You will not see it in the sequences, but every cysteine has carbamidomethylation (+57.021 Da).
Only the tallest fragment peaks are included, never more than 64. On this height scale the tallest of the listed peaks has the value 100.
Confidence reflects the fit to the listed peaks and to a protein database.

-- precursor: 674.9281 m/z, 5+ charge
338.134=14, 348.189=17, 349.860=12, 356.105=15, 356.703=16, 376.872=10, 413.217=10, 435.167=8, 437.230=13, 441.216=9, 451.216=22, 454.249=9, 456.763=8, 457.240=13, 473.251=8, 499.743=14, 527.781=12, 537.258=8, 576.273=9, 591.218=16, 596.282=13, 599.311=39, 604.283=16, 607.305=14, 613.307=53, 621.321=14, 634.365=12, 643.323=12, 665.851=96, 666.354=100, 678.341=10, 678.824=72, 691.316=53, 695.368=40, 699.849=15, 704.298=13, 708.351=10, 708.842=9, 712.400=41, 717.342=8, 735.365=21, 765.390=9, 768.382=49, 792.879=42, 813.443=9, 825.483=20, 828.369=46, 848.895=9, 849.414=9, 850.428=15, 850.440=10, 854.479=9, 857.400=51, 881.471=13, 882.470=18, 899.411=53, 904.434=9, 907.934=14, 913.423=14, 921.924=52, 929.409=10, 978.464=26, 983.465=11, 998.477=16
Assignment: QDKVQIISCTGANLEEDIMNLVAHSHYER
Certainty: almost certain, 99%
Modified residues: only the fixed ones
Monoisotopic mass: 3369.6082 Da
Precursor mass error: -1.2 ppm
Bonds covered: 16 of 28
Ion assignments: 348.189 -> b6-NH3 2+ | 356.703 -> b6 2+ | 456.763 -> b8 2+ | 499.743 -> y8 2+ | 599.311 -> b5 | 604.283 -> y4 | 607.305 -> b11-NH3 2+ | 613.307 -> y10 2+ | 678.824 -> y11 2+ | 691.316 -> y5 | 695.368 -> b6-NH3 | 708.351 -> b13 2+ | 712.400 -> b6 | 735.365 -> y12 2+ | 792.879 -> y13 2+ | 825.483 -> b7 | 828.369 -> y6 | 848.895 -> y14-NH3 2+ | 857.400 -> y14 2+ | 899.411 -> y7 | 913.423 -> y15-NH3 2+ | 921.924 -> y15 2+ | 978.464 -> y16 2+ | 998.477 -> y8

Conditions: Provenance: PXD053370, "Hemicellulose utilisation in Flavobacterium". The origin of the sample is Flavobacterium sp. F52. Recorded for this sample: strain: DSM2064 (UW101); material: whole cells; medium: minimal A medium with glucose. The peptides result from digestion with trypsin. The peptides were measured on Orbitrap Fusion.